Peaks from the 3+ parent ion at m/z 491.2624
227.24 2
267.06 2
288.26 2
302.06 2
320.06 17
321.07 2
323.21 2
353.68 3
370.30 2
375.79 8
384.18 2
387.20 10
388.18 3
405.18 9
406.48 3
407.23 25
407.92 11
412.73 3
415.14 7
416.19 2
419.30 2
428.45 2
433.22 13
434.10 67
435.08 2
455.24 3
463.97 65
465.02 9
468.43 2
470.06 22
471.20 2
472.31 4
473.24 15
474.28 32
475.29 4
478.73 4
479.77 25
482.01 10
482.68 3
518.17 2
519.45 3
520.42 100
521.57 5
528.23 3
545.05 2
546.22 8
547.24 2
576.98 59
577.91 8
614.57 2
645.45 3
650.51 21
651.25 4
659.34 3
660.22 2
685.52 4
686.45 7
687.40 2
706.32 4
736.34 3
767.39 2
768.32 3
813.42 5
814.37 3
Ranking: {"GDM[Oxidation]IILPAGIYHR": "almost certain, 99%"}
Chemical formula: C66H106N18O18S
Theoretical neutral mass: 1470.7653 Da
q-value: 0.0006
Source protein: Acireductone dioxygenase (KP509_16G065600, A0A8T2T361)
Location: 141-153
Protein's organism: Ceratopteris richardii
Order not shown by the fragments: G1-D2, P7-A8, G9-R13
What each peak is:
ion	m/z
y9^2	520.42
y11^3 or b9-H2O^2	434.10
y8^2	463.97
y10^2	576.98
y7^2	407.23
y11^2	650.51
b3	320.06
b4	433.22
a4 or b8-H2O^2	405.18
b5	546.22
b4-H2O	415.14
y7	813.42
b6	659.34
y5	645.45
y7 iso1	814.37
b5-H2O	528.23
b4-H2O iso1	416.19
b6 iso1	660.22
b5 iso1	547.24

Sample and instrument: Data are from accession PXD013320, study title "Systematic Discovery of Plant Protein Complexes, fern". This sample is of Ceratopteris richardii origin. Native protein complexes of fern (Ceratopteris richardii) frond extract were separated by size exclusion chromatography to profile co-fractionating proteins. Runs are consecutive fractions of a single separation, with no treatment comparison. Conditions of this sample: run type: fraction series; material: frond extract; extract: native extract, size exclusion chromatography. The digestion used trypsin. Instrument used: Orbitrap Fusion. The fragment scans are low resolution (about ±0.5 m/z).